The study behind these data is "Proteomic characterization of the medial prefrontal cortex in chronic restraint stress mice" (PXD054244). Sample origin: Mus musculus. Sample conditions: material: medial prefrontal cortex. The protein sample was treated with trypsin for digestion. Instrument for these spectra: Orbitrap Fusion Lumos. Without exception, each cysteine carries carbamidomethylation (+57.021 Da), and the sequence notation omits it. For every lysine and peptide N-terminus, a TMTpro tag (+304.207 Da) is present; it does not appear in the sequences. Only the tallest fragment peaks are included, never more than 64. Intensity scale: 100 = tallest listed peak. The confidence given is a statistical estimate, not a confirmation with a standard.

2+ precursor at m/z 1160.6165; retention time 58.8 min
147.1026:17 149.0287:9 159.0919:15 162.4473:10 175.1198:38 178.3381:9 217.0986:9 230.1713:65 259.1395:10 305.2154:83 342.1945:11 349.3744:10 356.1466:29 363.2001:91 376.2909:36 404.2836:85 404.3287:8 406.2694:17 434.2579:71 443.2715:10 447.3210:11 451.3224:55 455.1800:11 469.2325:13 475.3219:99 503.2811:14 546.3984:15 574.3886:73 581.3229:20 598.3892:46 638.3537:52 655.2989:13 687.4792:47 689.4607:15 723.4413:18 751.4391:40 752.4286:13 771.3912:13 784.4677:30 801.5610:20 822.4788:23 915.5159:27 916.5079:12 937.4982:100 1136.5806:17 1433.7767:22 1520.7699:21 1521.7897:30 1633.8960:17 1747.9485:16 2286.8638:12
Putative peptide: EFGIADPEEIMWFK, probability 0.99
Error: +3.4 ppm
Share of listed intensity explained: 41%
Backbone bonds with an ion: 10 of 13
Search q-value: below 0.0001
Matched peaks: 451.32 y1 | 598.39 y2 | 784.47 y3 | 915.52 y4 | 434.26 b1 | 581.32 b2 | 638.35 b3 | 751.44 b4 | 822.48 b5 | 937.50 b6 | 406.27 a1 | 723.44 a4 | 356.15 PEE internal | 469.23 PEEI internal | 159.09 Imm-W | 305.22 whole tag